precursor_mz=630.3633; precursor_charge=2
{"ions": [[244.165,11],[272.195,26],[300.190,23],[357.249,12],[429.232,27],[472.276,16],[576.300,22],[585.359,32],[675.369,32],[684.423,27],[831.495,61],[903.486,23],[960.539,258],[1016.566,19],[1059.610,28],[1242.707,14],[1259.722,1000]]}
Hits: {"K[Lactyl]VEFVLDLPK": "90%"}
Mods: lactylation on K1 | Elemental formula: C60H98N12O17 | Share of listed intensity explained: 99% | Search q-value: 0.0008 | Protein: Acyl-coenzyme A synthetase ACSM2, mitochondrial (Acsm2, Q8K0L3) | Residues: 544-553 | Protein's organism: Mus musculus | Residues whose order the peaks leave open: P9-K10
What each peak is: 1259.722 [prec]; 960.539 [y8]; 831.495 [y7]; 585.359 [y5]; 675.369 [b5]; 1059.610 [y9]; 684.423 [y6]; 429.232 [b3]; 272.195 [a2]; 903.486 [b7]; 300.190 [b2]; 576.300 [b4]; 1016.566 [b8]; 472.276 [y4]; 357.249 [y3]; 244.165 [y2]

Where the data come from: Sampled organism(s): Mus musculus. Conditions of this sample: material: kidney. Proteolytic enzyme: trypsin. What were the spectra measured on? timsTOF Pro. Fragment peaks have been charge-reduced to 1+ wherever their charge could be determined.